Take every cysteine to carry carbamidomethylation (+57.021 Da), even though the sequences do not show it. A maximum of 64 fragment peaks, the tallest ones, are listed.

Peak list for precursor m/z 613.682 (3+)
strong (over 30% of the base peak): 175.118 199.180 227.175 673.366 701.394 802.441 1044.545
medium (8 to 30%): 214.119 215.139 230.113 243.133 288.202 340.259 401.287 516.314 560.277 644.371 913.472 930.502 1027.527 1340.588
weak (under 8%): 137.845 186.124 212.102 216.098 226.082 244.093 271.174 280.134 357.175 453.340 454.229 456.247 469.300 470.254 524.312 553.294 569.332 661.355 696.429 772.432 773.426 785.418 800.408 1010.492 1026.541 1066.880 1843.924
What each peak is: 701.394 [y(6)] | 199.180 [a(2)] | 227.175 [b(2)] | 802.441 [y(7)] | 1044.545 [y(9)] | 175.118 [y(1)] | 401.287 [y(3)] | 340.259 [b(3)] | 243.133 [internal-LE] | 230.113 [internal-QT] | 516.314 [y(4)] | 644.371 [y(5)] | 215.139 [internal-LE-CO] | 288.202 [y(2)] | 214.119 [internal-NV] | 930.502 [y(8)] | 913.472 [y(8)-NH3] | 244.093 [internal-EN] | 226.082 [internal-EN-H2O] | 357.175 [internal-LEN] | 212.102 [internal-QT-H2O] | 1026.541 [y(9)-H2O] | 186.124 [internal-NV-CO] | 696.429 [b(6)] | 456.247 [internal-LENV] | 216.098 [internal-EN-CO] | 469.300 [internal-LLLE] | 453.340 [b(4)] | 785.418 [y(7)-NH3] | 271.174 [y(2)-NH3]
Best candidate: ILLLENVNQTGQDILR [0.99]
Calculated mass: 1838.0262 Da
Explained intensity: 82%
From protein: 2-oxoglutarate reductase (BJF96_g5875, A0A2J8F126)
Location: 62-77
Measured neutral mass: 1838.024 Da
Order taken from the database: E5-N6

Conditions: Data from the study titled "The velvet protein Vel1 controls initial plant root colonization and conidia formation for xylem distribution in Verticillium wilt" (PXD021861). The biological source of the sample is Verticillium dahliae JR2. Recorded for this sample: strain: JR2; material: mycelium; medium: potato dextrose medium; time: 72 h growth; extract: GFP-Trap affinity pull-down. Peptides were generated by digestion with trypsin. The instrument in this experiment was Q Exactive HF. Processing: isotope clusters collapsed and converted to charge 1; other peaks left as measured.